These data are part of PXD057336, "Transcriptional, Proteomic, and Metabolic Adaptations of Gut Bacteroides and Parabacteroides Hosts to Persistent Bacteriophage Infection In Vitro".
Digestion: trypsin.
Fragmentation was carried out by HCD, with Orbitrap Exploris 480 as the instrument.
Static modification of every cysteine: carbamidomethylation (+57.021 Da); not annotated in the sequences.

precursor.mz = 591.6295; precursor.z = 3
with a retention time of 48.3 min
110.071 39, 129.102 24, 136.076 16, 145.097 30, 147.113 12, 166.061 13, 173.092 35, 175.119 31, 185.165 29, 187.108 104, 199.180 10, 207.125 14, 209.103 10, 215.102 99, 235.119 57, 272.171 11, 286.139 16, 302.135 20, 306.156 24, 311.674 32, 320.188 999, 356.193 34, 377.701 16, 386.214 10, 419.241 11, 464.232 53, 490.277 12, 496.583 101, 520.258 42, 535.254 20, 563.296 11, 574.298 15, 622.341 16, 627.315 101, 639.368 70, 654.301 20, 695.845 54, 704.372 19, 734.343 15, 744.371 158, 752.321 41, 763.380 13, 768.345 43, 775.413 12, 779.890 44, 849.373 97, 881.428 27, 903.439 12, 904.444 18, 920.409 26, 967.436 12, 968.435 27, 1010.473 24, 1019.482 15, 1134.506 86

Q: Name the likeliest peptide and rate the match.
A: {"DVAPHALAEDDPRNPR": 0.99}

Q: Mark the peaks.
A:
m/z 320.19: y5^2+
m/z 744.37: y13^2+
m/z 187.11: a2
m/z 627.32: y11^2+
m/z 496.58: y13^3+
m/z 215.10: b2
m/z 1134.51: b11
m/z 639.37: y5
m/z 235.12: internal PH
m/z 695.85: y12^2+
m/z 779.89: y14^2+
m/z 520.26: y14^3+
m/z 110.07: imm. H
m/z 311.67: y5-NH3^2+
m/z 175.12: y1
m/z 306.16: internal APH
m/z 535.25: y9^2+
m/z 704.37: b7
m/z 904.44: b9
m/z 377.70: y6^2+
m/z 286.14: b3
m/z 622.34: y5-NH3
m/z 1019.48: b10
m/z 207.13: internal PH-CO
m/z 775.41: b8
m/z 490.28: internal PHALA
m/z 272.17: y2
m/z 419.24: internal PHAL
m/z 209.10: internal HA
m/z 386.21: y3